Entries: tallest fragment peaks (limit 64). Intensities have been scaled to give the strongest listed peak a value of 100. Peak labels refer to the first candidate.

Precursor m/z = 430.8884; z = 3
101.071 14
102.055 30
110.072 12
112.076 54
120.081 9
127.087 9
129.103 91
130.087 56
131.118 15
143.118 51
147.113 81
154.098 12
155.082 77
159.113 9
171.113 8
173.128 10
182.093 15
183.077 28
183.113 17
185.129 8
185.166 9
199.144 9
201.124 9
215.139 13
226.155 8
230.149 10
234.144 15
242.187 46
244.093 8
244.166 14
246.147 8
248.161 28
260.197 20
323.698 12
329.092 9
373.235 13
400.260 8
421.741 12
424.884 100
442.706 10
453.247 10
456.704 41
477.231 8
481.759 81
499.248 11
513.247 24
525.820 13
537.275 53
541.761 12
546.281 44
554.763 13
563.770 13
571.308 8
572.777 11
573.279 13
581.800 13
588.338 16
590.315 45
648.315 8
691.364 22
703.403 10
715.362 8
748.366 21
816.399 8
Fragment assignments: 101.071 -> a(1)+, 102.055 -> E immonium, 129.103 -> y(1)-H2O+, 130.087 -> y(1)-NH3+, 147.113 -> y(1)+, 182.093 -> b(2)-H2O+, 183.077 -> b(2)-NH3+, 215.139 -> internal IT, 230.149 -> y(2)-H2O+, 248.161 -> y(2)+, 323.698 -> y(5)++, 373.235 -> y(6)++, 424.884 -> precursor-H2O+++, 453.247 -> y(7)++, 456.704 -> b(8)-H2O++, 481.759 -> y(8)++, 513.247 -> b(9)-H2O++, 537.275 -> y(9)-H2O++, 546.281 -> y(9)++, 563.770 -> b(10)-H2O++, 572.777 -> b(10)++, 573.279 -> y(10)-NH3++, 581.800 -> y(10)++
Proposed peptide: QAEGC(cam)VREITK, probability 99%
Modified residues: carbamidomethylation on C5; Formula: C52H91N17O19S; Precursor mass error: +2.8 ppm; Explained intensity: 54%; Cleavages seen: 8 of 10; Observed mass: 1289.643 Da; Residues whose order the peaks leave open: R7-I9

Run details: Taxonomy: Homo sapiens. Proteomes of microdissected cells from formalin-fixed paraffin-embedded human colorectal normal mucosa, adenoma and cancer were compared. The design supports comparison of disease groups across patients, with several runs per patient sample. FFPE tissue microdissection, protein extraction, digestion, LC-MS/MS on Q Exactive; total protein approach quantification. Recorded for this sample: material: colorectal tissue, microdissected cells (FFPE); clinical group: cancer. Digest: trypsin. Fragment ions were generated by HCD.